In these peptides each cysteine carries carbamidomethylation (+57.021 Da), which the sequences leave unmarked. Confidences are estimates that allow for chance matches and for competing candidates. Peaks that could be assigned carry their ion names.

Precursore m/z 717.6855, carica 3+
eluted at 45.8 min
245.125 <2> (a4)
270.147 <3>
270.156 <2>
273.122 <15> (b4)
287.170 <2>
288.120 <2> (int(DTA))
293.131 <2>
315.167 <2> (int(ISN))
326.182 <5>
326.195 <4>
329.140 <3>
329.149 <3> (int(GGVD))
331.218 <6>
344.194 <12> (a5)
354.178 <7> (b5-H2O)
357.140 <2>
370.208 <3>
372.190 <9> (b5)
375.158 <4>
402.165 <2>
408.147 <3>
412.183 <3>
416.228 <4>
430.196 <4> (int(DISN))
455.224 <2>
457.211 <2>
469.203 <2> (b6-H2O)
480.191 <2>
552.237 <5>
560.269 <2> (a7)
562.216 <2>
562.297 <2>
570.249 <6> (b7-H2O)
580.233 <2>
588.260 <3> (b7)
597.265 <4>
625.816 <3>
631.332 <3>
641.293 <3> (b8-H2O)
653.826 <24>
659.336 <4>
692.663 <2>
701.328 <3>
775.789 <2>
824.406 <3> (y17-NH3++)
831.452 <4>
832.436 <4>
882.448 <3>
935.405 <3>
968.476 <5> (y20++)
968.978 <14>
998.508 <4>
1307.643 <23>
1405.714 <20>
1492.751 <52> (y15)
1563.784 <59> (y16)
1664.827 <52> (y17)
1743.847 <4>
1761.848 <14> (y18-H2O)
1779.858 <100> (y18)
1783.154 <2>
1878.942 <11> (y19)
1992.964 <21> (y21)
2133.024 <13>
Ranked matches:
* GTGGVDTAAVGGTFDISNADRLG (85%)
Modifications: none | Monoisotopic mass: 2150.0240 Da | Measured neutral mass: 2150.035 Da | Termini: one end was not made by the enzyme | Order not fixed by the main ion series: G1-T2, A9-G23

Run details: The proteins underwent trypsin digestion. The instrument in this experiment was timsTOF Pro.